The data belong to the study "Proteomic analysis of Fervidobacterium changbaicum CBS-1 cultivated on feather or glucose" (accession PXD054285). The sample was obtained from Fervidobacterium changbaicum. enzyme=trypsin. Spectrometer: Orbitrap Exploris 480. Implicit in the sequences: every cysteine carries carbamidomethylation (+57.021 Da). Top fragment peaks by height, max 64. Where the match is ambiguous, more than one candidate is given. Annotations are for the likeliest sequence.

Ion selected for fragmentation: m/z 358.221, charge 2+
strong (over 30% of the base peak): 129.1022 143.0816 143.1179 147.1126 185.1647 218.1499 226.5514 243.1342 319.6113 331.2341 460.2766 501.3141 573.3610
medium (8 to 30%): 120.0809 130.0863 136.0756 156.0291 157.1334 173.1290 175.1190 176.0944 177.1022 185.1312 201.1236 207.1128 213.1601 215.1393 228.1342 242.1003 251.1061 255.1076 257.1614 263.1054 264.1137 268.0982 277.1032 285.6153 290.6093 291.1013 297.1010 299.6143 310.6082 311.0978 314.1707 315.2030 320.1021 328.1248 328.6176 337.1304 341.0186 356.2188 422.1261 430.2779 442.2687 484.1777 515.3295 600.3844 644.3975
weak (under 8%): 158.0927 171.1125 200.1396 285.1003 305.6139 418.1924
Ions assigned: 147.1126 [y1 +K], 218.1499 [y2 +A], 331.2341 [y3 +L], 460.2766 [y4 +E], 573.3610 [y5 +I], 644.3975 [y6 +A], 143.0816 [b2 +AA], 129.1022 [y1-H2O], 130.0863 [y1-NH3], 200.1396 [y2-H2O], 201.1236 [y2-NH3], 442.2687 [y4-H2O], 314.1707 [int AIE], 356.2188 [int IEL]
Top hit: AAIELAK
Probability: 0.90
Next best: AALEIAK (confidence 0.10)
Mass alone cannot separate the I and L versions.
PTMs: none; Chemical formula: C32H58N8O10; Share of listed intensity explained: 28%; Bonds covered: 6 of 6; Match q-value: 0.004; Residues the ladder does not order: none